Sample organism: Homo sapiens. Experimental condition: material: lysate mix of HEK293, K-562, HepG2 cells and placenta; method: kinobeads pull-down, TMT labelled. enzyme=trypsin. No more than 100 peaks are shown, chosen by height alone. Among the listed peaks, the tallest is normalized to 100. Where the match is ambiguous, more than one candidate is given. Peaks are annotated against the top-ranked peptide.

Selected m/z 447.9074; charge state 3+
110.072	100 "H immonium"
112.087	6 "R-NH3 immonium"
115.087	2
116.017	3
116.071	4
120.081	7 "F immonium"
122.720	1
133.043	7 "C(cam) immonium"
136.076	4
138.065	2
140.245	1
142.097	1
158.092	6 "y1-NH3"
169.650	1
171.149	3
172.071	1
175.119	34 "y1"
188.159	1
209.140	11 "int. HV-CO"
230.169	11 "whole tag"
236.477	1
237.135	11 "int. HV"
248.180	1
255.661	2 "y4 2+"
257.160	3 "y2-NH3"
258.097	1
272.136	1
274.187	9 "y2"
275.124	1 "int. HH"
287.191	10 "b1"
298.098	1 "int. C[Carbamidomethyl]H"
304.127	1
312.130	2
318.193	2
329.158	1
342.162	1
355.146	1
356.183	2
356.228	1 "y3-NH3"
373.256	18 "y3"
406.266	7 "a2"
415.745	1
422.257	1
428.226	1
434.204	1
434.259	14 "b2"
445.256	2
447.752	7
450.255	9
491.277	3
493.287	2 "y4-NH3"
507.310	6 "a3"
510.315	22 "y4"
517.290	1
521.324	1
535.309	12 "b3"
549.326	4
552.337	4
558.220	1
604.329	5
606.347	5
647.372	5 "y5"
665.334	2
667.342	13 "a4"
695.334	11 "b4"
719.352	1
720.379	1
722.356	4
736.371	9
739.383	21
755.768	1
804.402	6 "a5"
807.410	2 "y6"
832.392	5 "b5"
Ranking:
1) [TMT6plex]-GFTC[Carbamidomethyl]HHVVR (99%)
Molecular formula: C56[13C]4H93N18[15N]O14S; Bonds covered: 8 of 8; Source protein: Insulin receptor (INSR, P06213); Order not fixed by the main ion series: none